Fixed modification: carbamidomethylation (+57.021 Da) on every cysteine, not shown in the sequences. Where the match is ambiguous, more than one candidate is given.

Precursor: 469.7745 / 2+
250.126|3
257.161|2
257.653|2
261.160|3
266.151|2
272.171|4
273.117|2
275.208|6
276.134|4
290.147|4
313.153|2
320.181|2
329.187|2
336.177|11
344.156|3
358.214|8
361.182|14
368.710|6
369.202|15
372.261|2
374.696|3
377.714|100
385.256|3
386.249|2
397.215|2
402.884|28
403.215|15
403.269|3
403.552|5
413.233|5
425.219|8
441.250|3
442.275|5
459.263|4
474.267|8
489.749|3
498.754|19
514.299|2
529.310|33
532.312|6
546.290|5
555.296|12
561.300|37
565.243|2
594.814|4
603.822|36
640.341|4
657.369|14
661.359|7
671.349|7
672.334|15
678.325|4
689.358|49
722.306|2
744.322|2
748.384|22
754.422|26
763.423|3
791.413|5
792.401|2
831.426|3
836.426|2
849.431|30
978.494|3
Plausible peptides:
#1 LAPQSGLPR (firm)
Modifications: none
Molecular formula: C41H71N13O12
Explained intensity: 34%
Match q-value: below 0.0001
Protein match: TPR domain protein (MXAN_2435, Q1D9L8)
Species: Myxococcus xanthus
Measured neutral mass: 937.534 Da
Fragment ions: 272.17 y2, 273.12 internal QSG, 313.15 internal PQS, 320.18 y6-H2O++, 329.19 y6++, 368.71 y7-H2O++, 369.20 y7-NH3++, 377.71 y7++, 385.26 y3, 413.23 y8++, 442.28 y4, 529.31 y5, 640.34 y6-NH3, 657.37 y6, 754.42 y7
Likely also present: TFQSIADR, charge 2, m/z 469.24; its peaks: 290.15 y2, 361.18 y3, 474.27 y4, 561.30 y5, 689.36 y6, 836.43 y7

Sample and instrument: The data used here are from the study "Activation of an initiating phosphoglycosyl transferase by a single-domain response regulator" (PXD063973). organism=Myxococcus xanthus DK 1622. Recorded for this sample: strain: DK1622 background; material: cells. Cleaved with trypsin. Spectra were recorded on Orbitrap Exploris 480 using HCD fragmentation.